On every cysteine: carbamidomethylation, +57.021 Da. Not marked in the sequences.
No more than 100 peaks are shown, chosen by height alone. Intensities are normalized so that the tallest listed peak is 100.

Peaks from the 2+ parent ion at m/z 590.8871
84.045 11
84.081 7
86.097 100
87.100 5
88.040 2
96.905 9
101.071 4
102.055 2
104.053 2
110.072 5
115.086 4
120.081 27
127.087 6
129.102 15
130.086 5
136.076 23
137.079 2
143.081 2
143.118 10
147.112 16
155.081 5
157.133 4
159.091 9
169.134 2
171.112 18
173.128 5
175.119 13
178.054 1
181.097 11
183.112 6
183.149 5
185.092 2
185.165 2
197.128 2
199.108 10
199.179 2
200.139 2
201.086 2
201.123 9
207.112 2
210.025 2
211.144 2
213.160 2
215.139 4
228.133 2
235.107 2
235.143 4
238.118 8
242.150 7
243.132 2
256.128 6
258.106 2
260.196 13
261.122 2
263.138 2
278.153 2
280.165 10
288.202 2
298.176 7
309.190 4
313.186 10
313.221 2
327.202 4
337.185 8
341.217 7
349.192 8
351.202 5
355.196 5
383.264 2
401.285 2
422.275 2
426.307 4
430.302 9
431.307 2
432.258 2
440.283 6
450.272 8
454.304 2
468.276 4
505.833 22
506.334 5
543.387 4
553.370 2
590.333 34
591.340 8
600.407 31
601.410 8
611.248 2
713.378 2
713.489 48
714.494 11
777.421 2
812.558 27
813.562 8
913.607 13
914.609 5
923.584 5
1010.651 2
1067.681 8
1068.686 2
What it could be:
* IGPTVIGIGILK 99%
Formula: C56H101N13O14; Calculated monoisotopic mass: 1179.7591 Da; Mass error: +0.5 ppm; Explained intensity: 65%; Cleavages seen: 10 of 11; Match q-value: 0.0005; Cleavage: one end was not made by the enzyme
Assigned peaks: 84.081 -> immonium K-NH3, 86.097 -> immonium L/I, 87.100 -> immonium L/I iso1, 127.087 -> int(GP-CO), 129.102 -> y1-H2O, 130.086 -> y1-NH3, 143.118 -> a2, 147.112 -> y1, 155.081 -> int(GP), 171.112 -> b2, 173.128 -> int(TV-CO), 181.097 -> int(PT-H2O), 183.112 -> int(TV-H2O), 185.165 -> int(VI-CO), 199.108 -> int(PT), 201.123 -> int(TV), 213.160 -> int(VI), 228.133 -> int(GIG), 238.118 -> int(GPT-H2O), 256.128 -> int(GPT), 260.196 -> y2, 280.165 -> int(PTV-H2O), 298.176 -> int(PTV), 341.217 -> int(IGIG), 351.202 -> b4-H2O, 355.196 -> int(GPTV), 383.264 -> int(VIGI), 430.302 -> y4, 431.307 -> y4 iso1, 440.283 -> a5, 450.272 -> b5-H2O, 468.276 -> b5, 505.833 -> y10²⁺, 506.334 -> y10²⁺ iso1, 543.387 -> y5, 600.407 -> y6, 601.410 -> y6 iso1, 713.489 -> y7, 714.494 -> y7 iso1, 812.558 -> y8, 813.562 -> y8 iso1, 913.607 -> y9, 914.609 -> y9 iso1, 1010.651 -> y10, 1067.681 -> y11, 1068.686 -> y11 iso1

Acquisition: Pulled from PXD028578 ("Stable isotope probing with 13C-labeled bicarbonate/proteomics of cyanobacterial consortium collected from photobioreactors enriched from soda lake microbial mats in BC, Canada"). The biological material was derived from Phormidium sp. OSCR. Recorded for this sample: material: cell pellet; treatment: 13C-bicarbonate (2% 13C); setting: stirred photobioreactor, 16:8 h light:dark. Enzyme: trypsin. Measured on Q Exactive (HCD).